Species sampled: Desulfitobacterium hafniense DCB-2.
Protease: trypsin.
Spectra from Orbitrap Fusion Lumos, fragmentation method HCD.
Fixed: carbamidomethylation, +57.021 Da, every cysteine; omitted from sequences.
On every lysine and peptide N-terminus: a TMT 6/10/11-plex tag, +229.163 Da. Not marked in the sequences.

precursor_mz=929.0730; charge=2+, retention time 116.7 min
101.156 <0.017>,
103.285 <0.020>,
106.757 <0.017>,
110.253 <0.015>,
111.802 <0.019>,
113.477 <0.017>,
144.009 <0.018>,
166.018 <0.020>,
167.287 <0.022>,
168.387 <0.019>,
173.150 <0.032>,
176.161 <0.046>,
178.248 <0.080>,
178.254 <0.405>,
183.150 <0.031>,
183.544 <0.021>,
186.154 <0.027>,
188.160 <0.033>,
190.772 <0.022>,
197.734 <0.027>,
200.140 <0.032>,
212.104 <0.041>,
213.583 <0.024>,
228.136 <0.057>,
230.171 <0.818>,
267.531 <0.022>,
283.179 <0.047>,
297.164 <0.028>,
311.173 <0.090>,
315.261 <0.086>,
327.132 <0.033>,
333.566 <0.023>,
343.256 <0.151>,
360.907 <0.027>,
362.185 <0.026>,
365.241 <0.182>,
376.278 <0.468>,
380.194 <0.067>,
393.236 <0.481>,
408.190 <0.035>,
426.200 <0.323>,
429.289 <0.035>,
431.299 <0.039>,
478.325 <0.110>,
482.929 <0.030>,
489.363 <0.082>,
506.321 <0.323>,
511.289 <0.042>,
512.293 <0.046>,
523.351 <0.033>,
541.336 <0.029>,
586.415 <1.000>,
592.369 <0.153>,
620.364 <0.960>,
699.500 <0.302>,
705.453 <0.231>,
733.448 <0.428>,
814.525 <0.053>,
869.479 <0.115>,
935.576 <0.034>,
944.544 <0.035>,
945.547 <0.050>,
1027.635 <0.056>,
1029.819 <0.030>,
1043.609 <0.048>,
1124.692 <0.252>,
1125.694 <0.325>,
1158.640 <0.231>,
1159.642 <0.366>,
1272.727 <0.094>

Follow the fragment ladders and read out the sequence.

With m/z 929.0730 and charge 2+, the precursor has a neutral mass of 1856.131 Da.

y series, reading in from the C-terminus, initial value water plus a proton (19.018):
y1 376.278: +357.260 = K(+229.16)
y2 489.363: +113.085 = L/I
y3 586.415: +97.052 = P
y4 699.500: +113.085 = L/I
y5 814.525: +115.025 = D
y 1027.635: +213.110 = a mass that would fit G + R, or N + V
y 1124.692: +97.057 = P
Last y ion to MH+: 732.45 = a stretch of undetermined residues

b ions in order from the N-terminus, measured from a proton (1.007):
b1 393.236: +392.229 = Y with the terminal +229.16
b2 506.321: +113.085 = L/I
b3 620.364: +114.043 = N
b4 733.448: +113.084 = L/I
b 944.544: +211.096 = a mass that would fit N + P
b 1043.609: +99.065 = V
b 1158.640: +115.031 = D

b 944.544 plus y 1027.635 differs from the neutral mass plus two protons by 114.03 = maybe N, or G + G

What the steps support is YLNLP<gap 114.03>VDLPLK; they leave the rest open. L = Leu or Ile.

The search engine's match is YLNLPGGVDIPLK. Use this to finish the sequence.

114.03 Da is GG, whose residues add up to 114.043.
Total: 1856.118 Da calculated, 1856.131 Da from the precursor.

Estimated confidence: 0.99
Fragment matches:
y3+: 586.42
b3+: 620.36
whole tag: 230.17
b1+: 393.24
y1+: 376.28
b4+: 733.45
y9+ M+1: 1125.69
internal PGGVD: 426.20
b2+: 506.32
y4+: 699.50
y9+: 1124.69
a4+: 705.45
b9+: 1158.64
a1+: 365.24
a3+: 592.37
a2+: 478.33
internal PGGV: 311.17
y2+: 489.36
internal LN: 228.14
y8+: 1027.64
y5+: 814.53
b8+: 1043.61
internal PGG: 212.10
b7+: 944.54
internal LN-CO: 200.14